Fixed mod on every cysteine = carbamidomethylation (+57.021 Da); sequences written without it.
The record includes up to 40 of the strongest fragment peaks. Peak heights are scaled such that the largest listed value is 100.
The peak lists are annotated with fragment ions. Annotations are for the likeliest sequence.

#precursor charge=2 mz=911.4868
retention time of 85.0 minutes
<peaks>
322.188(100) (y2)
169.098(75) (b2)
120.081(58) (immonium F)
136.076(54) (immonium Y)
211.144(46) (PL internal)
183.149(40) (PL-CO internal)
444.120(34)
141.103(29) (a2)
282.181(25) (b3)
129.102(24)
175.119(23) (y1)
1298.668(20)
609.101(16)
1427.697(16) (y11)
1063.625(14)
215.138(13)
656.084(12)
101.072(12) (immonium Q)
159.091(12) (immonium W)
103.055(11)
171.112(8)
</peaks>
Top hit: APLIEGTYLQWLDFR
Probability correct: 90%
Also possible: none close
PTMs: none
Calculated monoisotopic mass: 1820.9461 Da
Mass error: +7.1 ppm
Matched intensity: 76%
Residues the ladder does not order: A1-P2, E5-D13

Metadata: Sample details: material: cell pellet. Cleavage enzyme: trypsin. The measurements were made on Q Exactive.